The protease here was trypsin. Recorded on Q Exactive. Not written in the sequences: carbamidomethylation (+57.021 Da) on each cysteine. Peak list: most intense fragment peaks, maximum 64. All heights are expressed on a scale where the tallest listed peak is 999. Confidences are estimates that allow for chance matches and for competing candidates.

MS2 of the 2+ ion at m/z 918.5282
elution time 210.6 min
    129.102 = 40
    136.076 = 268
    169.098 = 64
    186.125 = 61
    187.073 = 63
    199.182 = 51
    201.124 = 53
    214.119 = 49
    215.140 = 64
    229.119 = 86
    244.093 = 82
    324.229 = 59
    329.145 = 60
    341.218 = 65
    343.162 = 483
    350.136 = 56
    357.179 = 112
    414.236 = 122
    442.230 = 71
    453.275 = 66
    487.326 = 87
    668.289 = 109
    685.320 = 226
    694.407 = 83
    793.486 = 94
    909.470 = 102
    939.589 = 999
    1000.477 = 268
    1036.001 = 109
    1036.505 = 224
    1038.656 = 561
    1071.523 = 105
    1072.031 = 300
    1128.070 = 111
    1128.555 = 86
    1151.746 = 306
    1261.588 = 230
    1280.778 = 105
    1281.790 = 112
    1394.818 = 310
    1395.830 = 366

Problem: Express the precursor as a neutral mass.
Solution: The expression (m/z − 1.00728) × 2 evaluates to 1835.042 Da.

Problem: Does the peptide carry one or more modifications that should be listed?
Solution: No.

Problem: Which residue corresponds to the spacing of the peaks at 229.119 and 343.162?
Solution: They sit 114.043 apart, and that matches asparagine (N) (residue mass 114.043).

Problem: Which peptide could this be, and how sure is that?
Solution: IDNVNEIVPLLEQLVK
ID confidence: near certain

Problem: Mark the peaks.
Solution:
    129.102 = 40 y1-H2O
    136.076 = 268 ?
    169.098 = 64 ?
    186.125 = 61 int(NV-CO)
    187.073 = 63 ?
    199.182 = 51 ?
    201.124 = 53 a2
    214.119 = 49 int(NV)
    215.140 = 64 ?
    229.119 = 86 b2
    244.093 = 82 int(NE)
    324.229 = 59 int(PLL)
    329.145 = 60 int(DNV)
    341.218 = 65 int(QLV)
    343.162 = 483 b3
    350.136 = 56 ?
    357.179 = 112 int(NEI)
    414.236 = 122 a4
    442.230 = 71 b4
    453.275 = 66 int(PLLE)
    487.326 = 87 y4
    668.289 = 109 b6-NH3
    685.320 = 226 b6
    694.407 = 83 ?
    793.486 = 94 ?
    909.470 = 102 ?
    939.589 = 999 y8
    1000.477 = 268 ?
    1036.001 = 109 ?
    1036.505 = 224 ?
    1038.656 = 561 y9
    1071.523 = 105 ?
    1072.031 = 300 ?
    1128.070 = 111 ?
    1128.555 = 86 ?
    1151.746 = 306 y10
    1261.588 = 230 ?
    1280.778 = 105 y11
    1281.790 = 112 y11 13C
    1394.818 = 310 y12
    1395.830 = 366 y12 13C